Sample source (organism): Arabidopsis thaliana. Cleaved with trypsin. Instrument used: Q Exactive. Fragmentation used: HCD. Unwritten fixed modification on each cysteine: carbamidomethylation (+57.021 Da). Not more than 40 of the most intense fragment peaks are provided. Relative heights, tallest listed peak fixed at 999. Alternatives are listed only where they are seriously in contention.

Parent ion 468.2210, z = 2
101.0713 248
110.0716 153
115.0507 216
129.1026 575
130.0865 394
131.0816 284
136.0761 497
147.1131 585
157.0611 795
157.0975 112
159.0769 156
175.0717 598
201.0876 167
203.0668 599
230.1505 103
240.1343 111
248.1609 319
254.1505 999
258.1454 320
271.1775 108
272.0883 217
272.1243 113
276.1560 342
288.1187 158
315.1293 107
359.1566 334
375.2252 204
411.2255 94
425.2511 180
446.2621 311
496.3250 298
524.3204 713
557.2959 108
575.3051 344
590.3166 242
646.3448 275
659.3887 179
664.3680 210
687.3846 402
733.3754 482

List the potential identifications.
SDSAEAVEK (99%)

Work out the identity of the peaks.
y1-H2O (129.1026); y1-NH3 (130.0865); y1 (147.1131); a2 (175.0717); b2 (203.0668); y2-H2O (258.1454); b3-H2O (272.0883); AEA internal (272.1243); y2 (276.1560); SAE internal (288.1187); SAEA internal (359.1566); y3 (375.2252); y4 (446.2621); y5-H2O (557.2959); y5 (575.3051); y6 (646.3448); y7 (733.3754)

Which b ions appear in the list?
b2.